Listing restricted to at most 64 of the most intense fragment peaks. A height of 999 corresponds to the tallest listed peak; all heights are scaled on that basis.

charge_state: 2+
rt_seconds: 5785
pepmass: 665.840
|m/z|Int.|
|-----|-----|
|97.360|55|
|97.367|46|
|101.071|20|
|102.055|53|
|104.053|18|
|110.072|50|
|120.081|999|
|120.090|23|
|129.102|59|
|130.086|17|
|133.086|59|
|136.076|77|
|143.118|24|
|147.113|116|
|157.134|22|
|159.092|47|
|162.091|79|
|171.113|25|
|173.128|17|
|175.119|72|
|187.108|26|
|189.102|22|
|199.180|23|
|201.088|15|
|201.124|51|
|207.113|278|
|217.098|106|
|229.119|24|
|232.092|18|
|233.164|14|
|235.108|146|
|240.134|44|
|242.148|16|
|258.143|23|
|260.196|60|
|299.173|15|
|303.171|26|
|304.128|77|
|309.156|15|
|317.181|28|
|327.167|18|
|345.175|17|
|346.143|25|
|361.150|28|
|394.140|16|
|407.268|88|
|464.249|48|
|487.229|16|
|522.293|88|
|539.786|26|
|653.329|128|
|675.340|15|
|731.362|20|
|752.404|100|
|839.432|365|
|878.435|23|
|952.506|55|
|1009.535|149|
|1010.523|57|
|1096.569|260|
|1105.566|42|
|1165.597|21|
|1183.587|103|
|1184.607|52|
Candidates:
#1 FSSGLSVMDFLK (confident, 99%)
Molecular formula: C61H95N13O18S | Monoisotopic mass: 1329.6639 Da | Share of listed intensity explained: 77% | Cleavages seen: 11 of 11 | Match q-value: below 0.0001 | From protein: Histidinol dehydrogenase (hisD, A1B3F7) | Protein's organism: Paracoccus denitrificans
Annotated peaks: 120.081 -> Imm-F; 839.432 -> y7; 207.113 -> a2; 1096.569 -> y10; 1009.535 -> y9; 235.108 -> b2; 653.329 -> y5; 147.113 -> y1; 217.098 -> b2-H2O; 1183.587 -> y11; 752.404 -> y6; 407.268 -> y3; 522.293 -> y4; 304.128 -> b3-H2O; 260.196 -> y2; 129.102 -> y1-H2O; 952.506 -> y8; 201.124 -> internal LS; 240.134 -> internal SGL-H2O; 361.150 -> b4-H2O; 539.786 -> y10-H2O 2+; 187.108 -> internal SV; 171.113 -> internal GL; 346.143 -> internal VMD; 143.118 -> internal GL-CO; 258.143 -> internal SGL; 1165.597 -> y11-H2O; 232.092 -> internal SSG; 104.053 -> Imm-M; 173.128 -> internal LS-CO; 130.086 -> y1-NH3; 345.175 -> internal SSGL; 394.140 -> internal MDF

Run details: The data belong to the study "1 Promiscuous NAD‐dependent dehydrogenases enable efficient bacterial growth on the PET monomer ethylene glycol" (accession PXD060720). In terms of species, the sample is from Paracoccus denitrificans SD1. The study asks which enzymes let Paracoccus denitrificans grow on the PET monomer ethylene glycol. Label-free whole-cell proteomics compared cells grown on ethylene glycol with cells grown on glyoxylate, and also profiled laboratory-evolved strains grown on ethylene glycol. Experimental condition: material: cells. The protein sample was treated with trypsin for digestion. Note that the data were acquired on Orbitrap Exploris 480 with HCD fragmentation.